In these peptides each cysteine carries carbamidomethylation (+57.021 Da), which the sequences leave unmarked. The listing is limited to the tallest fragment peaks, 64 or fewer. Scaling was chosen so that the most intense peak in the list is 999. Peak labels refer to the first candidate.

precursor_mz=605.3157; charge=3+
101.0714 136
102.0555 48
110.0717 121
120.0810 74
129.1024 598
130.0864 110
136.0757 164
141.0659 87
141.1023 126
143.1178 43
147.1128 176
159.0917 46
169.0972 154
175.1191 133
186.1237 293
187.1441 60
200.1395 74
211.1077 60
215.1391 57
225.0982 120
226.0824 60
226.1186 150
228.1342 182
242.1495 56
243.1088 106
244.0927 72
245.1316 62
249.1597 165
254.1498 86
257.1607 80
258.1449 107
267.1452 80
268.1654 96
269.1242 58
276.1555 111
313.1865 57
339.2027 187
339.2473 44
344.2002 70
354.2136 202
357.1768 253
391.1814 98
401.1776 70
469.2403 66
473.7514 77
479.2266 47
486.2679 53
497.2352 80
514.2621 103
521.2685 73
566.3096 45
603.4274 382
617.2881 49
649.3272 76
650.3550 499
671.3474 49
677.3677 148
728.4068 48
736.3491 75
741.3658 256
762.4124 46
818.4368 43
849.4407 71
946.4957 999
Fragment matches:
175.1191 → y1
521.2685 → y5
649.3272 → y6
762.4124 → y7
849.4407 → y8
946.4957 → y9
473.7514 → y9++
566.3096 → y11++
650.3550 → y13++
401.1776 → b4
514.2621 → b5
141.0659 → b2-H2O
269.1242 → b3-H2O
497.2352 → b5-NH3
486.2679 → a5
226.1186 → internal PAG
257.1607 → internal AGK
313.1865 → internal KPS
339.2027 → internal IPAG
354.2136 → internal PAGK
101.0714 → imm Q
Best match: GTQNIPAGKPSLQTSSAR as its M+1 isotope
How sure: 80%
Other contenders: GTQN(+0.98)IPAGKPSLQTSSAR, 10%
Taxon: Homo sapiens

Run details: The sample derives from Homo sapiens. The sample: strain: SH-SY5Y; material: cells; genotype: tetracycline-inducible TrkA expression, induced; treatment: NGF, unstimulated control (SILAC mix); method: Q Exactive, triple SILAC labelling; extract: whole proteome, fractionated; silac time points: 0, 24, 48 h; fraction: F5. The peptides come from proteins digested with trypsin. Precursors were fragmented using HCD.